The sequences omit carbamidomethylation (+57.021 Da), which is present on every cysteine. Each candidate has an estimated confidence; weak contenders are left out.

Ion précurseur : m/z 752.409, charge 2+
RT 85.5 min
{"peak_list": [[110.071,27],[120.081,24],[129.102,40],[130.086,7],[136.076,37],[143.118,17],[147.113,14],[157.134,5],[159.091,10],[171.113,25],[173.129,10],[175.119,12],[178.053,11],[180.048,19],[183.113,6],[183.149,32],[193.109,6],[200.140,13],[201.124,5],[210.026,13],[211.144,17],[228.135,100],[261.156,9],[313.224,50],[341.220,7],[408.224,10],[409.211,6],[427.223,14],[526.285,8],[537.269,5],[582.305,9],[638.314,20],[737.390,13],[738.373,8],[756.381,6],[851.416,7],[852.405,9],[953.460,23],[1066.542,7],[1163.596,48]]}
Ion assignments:
- y1 +K, 147.113
- y2 +N, 261.156
- y3 +F, 408.224
- y4 +E, 537.269
- y5 +T, 638.314
- y6 +V, 737.390
- y7 +D, 852.405
- y8 +T, 953.460
- y9 +L, 1066.542
- y10 +P, 1163.596
- y10^2, 582.305
- b2 +IG, 171.113
- b3 +G, 228.135
- b4 +L, 341.220
- y1-18, 129.102
- y1-17, 130.086
- a2, 143.118
- a3, 200.140
- a4, 313.224
- internal VT-28, 173.129
- internal VT-18, 183.113
- internal LP-28, 183.149
- internal VT, 201.124
- internal LP, 211.144
- internal PLTDV, 526.285
- imm. F, 120.081
Possible identities: {"IGGLPLTDVTEFNK": "99%"}
Formula: C68H110N16O22
Calculated mass: 1502.7981 Da
Bond coverage: 12 of 13
Source protein: Putative transmembrane protein (BN1205_063610, B9PWK6)
Taxon: Toxoplasma gondii

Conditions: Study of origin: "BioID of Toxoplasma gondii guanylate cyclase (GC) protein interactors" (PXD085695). The biological material was derived from Toxoplasma gondii RH. Recorded for this sample: strain: RH; material: tachyzoites (purified from human foreskin fibroblasts); treatment: biotin 160 µM; time: 18 h; medium: D10 medium on human foreskin fibroblasts; extract: streptavidin pull-down of biotinylated proteins, on-bead trypsin digest. The digesting enzyme was trypsin. Spectrometer: Q Exactive.